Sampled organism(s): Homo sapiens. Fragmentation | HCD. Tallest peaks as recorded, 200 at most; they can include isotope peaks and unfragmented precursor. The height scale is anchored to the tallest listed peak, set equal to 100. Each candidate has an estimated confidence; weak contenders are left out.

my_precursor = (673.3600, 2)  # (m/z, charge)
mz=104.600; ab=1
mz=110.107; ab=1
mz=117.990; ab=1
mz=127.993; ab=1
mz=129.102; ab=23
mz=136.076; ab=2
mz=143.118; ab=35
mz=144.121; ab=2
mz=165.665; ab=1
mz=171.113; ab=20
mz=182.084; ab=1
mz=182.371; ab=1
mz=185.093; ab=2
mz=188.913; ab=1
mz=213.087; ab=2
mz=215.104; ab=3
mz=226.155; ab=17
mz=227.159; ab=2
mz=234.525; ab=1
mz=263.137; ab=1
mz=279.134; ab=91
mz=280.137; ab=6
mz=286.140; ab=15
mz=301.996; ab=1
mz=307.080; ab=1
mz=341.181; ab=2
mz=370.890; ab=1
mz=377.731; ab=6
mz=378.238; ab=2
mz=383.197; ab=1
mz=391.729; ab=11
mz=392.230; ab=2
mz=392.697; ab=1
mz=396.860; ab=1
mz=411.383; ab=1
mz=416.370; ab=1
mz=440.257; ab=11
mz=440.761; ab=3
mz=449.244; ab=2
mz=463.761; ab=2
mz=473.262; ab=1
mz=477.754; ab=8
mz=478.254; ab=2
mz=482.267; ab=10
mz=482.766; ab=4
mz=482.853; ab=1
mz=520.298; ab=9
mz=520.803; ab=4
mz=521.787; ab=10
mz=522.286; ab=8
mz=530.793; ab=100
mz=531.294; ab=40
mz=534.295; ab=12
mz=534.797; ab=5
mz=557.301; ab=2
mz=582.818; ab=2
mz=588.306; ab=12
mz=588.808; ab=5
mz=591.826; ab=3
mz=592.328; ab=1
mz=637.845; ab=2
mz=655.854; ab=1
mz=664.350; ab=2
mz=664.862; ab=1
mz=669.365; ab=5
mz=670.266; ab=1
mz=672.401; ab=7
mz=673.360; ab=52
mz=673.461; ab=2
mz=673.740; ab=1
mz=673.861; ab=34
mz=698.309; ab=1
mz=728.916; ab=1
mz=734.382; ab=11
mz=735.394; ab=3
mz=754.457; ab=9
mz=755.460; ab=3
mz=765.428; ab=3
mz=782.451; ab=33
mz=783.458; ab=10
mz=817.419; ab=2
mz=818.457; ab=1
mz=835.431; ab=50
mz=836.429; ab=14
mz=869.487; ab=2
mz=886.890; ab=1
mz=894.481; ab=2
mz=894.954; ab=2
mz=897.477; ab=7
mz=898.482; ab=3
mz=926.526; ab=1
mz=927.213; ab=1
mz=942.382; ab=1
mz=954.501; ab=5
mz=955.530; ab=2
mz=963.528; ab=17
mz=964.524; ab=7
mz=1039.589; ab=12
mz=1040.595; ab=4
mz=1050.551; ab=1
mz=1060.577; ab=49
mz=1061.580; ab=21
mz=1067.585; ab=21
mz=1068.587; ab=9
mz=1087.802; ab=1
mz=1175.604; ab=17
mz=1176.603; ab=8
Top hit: AVDPKTGREIPY
Est. probability: 99%
Other candidates: n/a
Precursor mass error: +1.2 ppm | Intensity explained: 79% | Bonds covered: 9 of 11 | Taxon: Homo sapiens | Precursor neutral mass: 1344.705 Da | Order not shown by the fragments: G7-E9
Fragment assignments: y1 (182.084), y2 (279.134), y6 (734.382), y7 (835.431), y8 (963.528), y8^2+ (482.267), y9 (1060.577), y9^2+ (530.793), y10 (1175.604), y10^2+ (588.306), y11^2+ (637.845), b2 (171.113), b3 (286.140), b9 (954.501), b9^2+ (477.754), b10 (1067.585), b10^2+ (534.295), b11^2+ (582.818), y7-18 (817.419), y8-18^2+ (473.262), y9-18^2+ (521.787), b10-17 (1050.551), a2 (143.118), a10 (1039.589), precursor-18^2+ (664.350), precursor^2+ (673.360), int(DP-28) (185.093), int(DP) (213.087), int(VD) (215.104), int(PK) (226.155), int(DPK) (341.181), int(PKTGRE) (669.365), Imm-Y (136.076), a2 isotope (144.121), int(PK) isotope (227.159), y2 isotope (280.137), b9^2+ isotope (478.254), y8^2+ isotope (482.766), y9-18^2+ isotope (522.286), y9^2+ isotope (531.294), b10^2+ isotope (534.797), y10^2+ isotope (588.808), precursor^2+ isotope (673.861), y7 isotope (836.429), y8 isotope (964.524), a10 isotope (1040.595), y9 isotope (1061.580), b10 isotope (1068.587), y10 isotope (1176.603)